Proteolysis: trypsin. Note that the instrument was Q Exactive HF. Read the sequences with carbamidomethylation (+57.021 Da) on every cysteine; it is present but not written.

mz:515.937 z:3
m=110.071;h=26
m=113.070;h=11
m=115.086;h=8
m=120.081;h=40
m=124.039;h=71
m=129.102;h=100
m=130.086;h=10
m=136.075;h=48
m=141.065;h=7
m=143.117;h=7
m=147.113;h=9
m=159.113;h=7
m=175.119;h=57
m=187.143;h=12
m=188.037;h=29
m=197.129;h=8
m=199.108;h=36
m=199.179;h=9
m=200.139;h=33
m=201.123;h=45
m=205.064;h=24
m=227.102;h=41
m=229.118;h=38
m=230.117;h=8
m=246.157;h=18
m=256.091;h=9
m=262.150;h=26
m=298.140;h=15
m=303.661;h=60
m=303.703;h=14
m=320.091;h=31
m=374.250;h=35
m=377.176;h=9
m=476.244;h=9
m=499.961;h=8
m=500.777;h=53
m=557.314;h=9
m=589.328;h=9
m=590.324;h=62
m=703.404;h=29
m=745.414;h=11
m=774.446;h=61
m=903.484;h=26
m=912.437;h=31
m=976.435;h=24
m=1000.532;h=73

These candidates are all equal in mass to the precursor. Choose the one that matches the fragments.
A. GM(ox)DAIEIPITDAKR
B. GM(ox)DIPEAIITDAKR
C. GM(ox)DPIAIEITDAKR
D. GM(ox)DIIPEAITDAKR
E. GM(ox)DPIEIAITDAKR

It's D: GM(ox)DIIPEAITDAKR. Compare the matched b and y ions: 6 for A, 7 for B, 6 for C, 11 for D and 7 for E.

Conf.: confident
Fragment assignments:
1000.532 → y9
590.324 → y5
774.446 → y7
175.119 → y1
500.777 → y9 2+
374.250 → y3
320.091 → b3
703.404 → y6
903.484 → y8
205.064 → b2
298.140 → internal PEA
256.091 → b3-CH4SO
557.314 → y10 2+
141.065 → b2-CH4SO